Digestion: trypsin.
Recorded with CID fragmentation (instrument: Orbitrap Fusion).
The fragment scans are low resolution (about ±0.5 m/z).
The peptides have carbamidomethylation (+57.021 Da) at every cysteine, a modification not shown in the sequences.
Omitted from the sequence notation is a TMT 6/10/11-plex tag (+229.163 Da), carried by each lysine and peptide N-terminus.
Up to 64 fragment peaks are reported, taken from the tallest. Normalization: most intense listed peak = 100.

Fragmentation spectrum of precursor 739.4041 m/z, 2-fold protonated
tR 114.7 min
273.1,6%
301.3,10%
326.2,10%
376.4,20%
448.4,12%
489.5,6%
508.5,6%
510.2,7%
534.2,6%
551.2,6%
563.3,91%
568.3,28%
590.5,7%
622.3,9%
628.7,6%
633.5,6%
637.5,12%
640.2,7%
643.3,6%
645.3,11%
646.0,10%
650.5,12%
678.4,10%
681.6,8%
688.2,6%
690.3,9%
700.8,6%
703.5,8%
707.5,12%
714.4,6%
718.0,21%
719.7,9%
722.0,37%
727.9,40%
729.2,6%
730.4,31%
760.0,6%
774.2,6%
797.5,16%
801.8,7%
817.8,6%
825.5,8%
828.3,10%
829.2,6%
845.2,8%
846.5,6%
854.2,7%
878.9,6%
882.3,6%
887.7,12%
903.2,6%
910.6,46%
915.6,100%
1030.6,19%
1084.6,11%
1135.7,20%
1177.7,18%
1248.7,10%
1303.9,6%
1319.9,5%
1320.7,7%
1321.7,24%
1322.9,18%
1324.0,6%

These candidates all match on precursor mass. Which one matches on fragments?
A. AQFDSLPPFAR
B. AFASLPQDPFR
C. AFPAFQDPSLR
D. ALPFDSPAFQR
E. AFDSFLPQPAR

E. b and y ions matched to peaks: 4 for A, 7 for B, 5 for C, 3 for D and 14 for E.

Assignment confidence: almost certain, 99%
Fragment ions: b1 = 301.3; y3-NH3 = 326.2; b2 = 448.4; b3 = 563.3; y5 = 568.3; a4 = 622.3; b4 = 650.5; y6 = 681.6; prec-H2O(2+) = 730.4; b5 = 797.5; b6 = 910.6; y8 = 915.6; y9 = 1030.6; b8 = 1135.7; y10 = 1177.7